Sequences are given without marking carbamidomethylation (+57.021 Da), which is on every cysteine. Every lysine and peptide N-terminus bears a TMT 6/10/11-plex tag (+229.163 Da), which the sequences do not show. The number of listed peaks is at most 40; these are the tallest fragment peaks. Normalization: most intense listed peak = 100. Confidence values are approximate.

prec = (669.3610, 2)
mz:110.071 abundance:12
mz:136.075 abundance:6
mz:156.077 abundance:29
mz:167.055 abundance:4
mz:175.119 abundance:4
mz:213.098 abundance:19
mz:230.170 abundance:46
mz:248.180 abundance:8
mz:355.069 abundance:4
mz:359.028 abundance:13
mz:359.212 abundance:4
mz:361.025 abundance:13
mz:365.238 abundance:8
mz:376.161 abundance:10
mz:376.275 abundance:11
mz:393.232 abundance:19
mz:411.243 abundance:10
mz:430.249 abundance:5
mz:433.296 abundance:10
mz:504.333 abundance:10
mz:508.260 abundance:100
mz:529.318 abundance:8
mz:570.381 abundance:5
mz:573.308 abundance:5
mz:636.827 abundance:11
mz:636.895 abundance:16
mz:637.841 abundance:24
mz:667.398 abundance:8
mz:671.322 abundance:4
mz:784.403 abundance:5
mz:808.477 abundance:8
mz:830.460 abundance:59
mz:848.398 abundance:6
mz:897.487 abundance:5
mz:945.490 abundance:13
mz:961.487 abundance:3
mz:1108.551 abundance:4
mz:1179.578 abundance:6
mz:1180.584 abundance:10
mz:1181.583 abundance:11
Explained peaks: [(136.075, "imm Y"), (230.170, "cleaved tag"), (365.238, "a1"), (376.275, "y1"), (393.232, "b1"), (433.296, "y2"), (504.333, "y3"), (508.260, "b2"), (667.398, "y4"), (671.322, "b3"), (830.460, "y5"), (945.490, "y6")]
Possible sequences:
- YN(deam)YYAGK | 99%
Mods: deamidation on N2
Molecular formula: C58[13C]8H94N10[15N]2O17
Theoretical neutral mass: 1336.7069 Da
Share of listed intensity explained: 53%
Bond coverage: 6 of 6
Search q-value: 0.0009
From protein: Rubrerythrin (DQK91_18450, A0A6P1ZBI9)
Protein positions: 30-36
Organism: Oceanidesulfovibrio marinus
Observed mass: 1336.707 Da

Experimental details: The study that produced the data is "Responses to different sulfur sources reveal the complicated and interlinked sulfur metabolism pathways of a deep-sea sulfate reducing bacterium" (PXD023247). Organism(s): Oceanidesulfovibrio marinus. Digested with trypsin. The peptide ions were fragmented by HCD; the mass spectrometer was Q Exactive Plus.